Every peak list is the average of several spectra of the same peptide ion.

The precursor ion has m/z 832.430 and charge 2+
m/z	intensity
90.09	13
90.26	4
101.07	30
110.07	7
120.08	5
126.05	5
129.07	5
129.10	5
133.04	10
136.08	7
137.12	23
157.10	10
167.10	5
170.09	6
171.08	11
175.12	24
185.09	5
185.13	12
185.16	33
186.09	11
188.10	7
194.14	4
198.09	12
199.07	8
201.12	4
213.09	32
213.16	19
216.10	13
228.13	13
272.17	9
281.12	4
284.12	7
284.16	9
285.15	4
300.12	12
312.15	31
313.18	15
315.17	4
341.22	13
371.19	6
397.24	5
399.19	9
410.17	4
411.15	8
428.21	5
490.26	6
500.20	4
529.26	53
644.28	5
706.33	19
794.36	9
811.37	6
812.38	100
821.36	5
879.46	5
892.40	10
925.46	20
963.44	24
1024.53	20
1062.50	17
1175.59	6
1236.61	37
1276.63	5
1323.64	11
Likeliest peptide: IVQSPDVIPADSEAGR(+10.01) [firm, 99%]
Formula: C64[13C]6H116N16[15N]4O26
Cleavages seen: 10 of 15
Protein's organism: Escherichia coli
Fragment assignments: Imm-Q at 101.07, internal-AG at 129.07, internal-SP-CO at 157.10, internal-SP at 185.09, y1 at 185.13, a2 at 185.16, internal-QS-CO at 188.10, internal-QS-H2O at 198.09, internal-PD at 213.09, b2 at 213.16, internal-QS at 216.10, internal-VQ at 228.13, internal-PAD at 284.12, internal-SPD at 300.12, internal-PDV at 312.15, y3 at 313.18, internal-VQS at 315.17, b3 at 341.22, internal-SPDV at 399.19, internal-PADSE at 500.20, y5 at 529.26, y6 at 644.28, y8 at 812.38, y9 at 925.46, y10 at 1024.53, y12 at 1236.61, y13 at 1323.64

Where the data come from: This one is from Escherichia coli. The experiment used HCD for fragmentation.